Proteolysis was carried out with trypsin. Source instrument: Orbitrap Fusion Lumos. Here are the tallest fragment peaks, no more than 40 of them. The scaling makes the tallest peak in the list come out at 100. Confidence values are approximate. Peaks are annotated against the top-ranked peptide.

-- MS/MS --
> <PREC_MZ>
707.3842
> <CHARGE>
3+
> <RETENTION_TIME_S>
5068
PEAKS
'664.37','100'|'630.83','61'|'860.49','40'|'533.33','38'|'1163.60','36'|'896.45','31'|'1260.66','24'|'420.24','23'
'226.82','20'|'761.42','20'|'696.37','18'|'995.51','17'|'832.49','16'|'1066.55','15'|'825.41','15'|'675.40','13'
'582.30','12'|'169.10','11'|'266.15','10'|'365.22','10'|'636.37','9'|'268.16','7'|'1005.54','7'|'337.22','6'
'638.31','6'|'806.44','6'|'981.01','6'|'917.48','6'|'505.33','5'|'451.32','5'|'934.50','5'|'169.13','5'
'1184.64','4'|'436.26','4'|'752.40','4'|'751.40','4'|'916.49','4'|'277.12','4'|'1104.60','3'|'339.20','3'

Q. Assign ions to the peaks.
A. 696.37 is y6; 825.41 is y7; 896.45 is y8; 995.51 is y9; 1066.55 is y10; 1163.60 is y11; 582.30 is y11++; 1260.66 is y12; 630.83 is y12++; 420.24 is b1; 533.33 is b2; 664.37 is b3; 761.42 is b4; 860.49 is b5; 505.33 is a2; 636.37 is a3; 832.49 is a5; 169.10 is int PA; 266.15 is int PPA; 268.16 is int PAV; 339.20 is int PAVA; 365.22 is int VPPA; 436.26 is int PPAVA

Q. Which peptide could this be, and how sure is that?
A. (tmtpro)-DLMPVPPAVAEYSTGLR - 99%

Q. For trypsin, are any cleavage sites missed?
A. Count: 0.